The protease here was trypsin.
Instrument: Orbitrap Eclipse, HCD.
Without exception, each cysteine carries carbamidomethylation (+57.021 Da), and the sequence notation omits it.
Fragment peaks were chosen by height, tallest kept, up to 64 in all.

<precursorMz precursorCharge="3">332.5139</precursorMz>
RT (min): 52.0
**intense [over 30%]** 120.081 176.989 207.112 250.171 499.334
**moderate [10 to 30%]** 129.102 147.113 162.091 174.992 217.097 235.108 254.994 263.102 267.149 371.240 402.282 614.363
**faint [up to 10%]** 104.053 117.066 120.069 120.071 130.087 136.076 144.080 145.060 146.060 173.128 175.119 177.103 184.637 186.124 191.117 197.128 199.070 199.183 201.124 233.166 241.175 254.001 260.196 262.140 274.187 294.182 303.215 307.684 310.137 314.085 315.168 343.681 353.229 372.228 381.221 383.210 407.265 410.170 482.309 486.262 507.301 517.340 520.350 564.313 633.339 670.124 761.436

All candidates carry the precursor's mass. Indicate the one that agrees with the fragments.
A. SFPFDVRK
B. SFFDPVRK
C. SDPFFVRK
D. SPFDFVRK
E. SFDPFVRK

SFFDPVRK, labeled B.

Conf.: 99%
Fragment assignments: 120.08 imm F | 129.10 y1-H2O | 130.09 y1-NH3 | 147.11 y1 | 197.13 int(PV) | 207.11 a2 | 217.10 b2-H2O | 235.11 b2 | 250.17 y4++ | 263.10 int(FD) | 303.22 y2 | 307.68 y5++ | 353.23 int(PVR) | 381.22 y6++ | 402.28 y3 | 410.17 int(FFD) | 482.31 y4-NH3 | 499.33 y4 | 614.36 y5 | 761.44 y6